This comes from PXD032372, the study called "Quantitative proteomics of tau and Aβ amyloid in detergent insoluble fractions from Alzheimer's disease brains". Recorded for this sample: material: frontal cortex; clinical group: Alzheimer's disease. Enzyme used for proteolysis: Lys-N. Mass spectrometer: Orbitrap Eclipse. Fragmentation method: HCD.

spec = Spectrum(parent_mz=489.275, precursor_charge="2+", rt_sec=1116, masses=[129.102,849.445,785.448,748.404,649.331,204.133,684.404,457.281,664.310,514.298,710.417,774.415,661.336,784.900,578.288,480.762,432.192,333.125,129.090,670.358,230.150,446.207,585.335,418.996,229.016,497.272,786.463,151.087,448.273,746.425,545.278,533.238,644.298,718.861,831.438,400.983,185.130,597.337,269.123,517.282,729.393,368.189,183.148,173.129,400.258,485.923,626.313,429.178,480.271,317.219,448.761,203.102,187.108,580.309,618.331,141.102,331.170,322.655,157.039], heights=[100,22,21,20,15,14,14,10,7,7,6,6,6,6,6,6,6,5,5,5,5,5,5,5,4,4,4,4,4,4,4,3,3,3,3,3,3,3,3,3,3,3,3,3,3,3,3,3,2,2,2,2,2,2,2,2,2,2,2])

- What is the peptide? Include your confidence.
    KTVANM[Oxidation]IKG	high, 99%

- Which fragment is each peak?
  187.108 [y2-NH3] | 204.133 [y2] | 230.150 [b2] | 317.219 [y3] | 322.655 [b6-NH3++] | 331.170 [b6++] | 333.125 [internal ANM[Oxidation]] | 400.258 [b4] | 432.192 [internal VANM[Oxidation]] | 446.207 [internal ANM[Oxidation]I] | 480.271 [precursor-H2O++] | 480.762 [precursor-NH3++] | 497.272 [b5-NH3] | 514.298 [b5] | 578.288 [y5] | 585.335 [y6-CH4SO] | 597.337 [b6-CH4SO] | 644.298 [b6-NH3] | 649.331 [y6] | 661.336 [b6] | 684.404 [y7-CH4SO] | 710.417 [b7-CH4SO] | 746.425 [a7] | 748.404 [y7] | 774.415 [b7] | 785.448 [y8-CH4SO] | 831.438 [y8-H2O] | 849.445 [y8]

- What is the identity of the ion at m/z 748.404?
  The identity of the m/z 748.404 peak is y7: the last 7 residues (VANMIKG), charge 1+.

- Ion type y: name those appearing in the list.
  y2, y3, y5, y6, y7 and y8.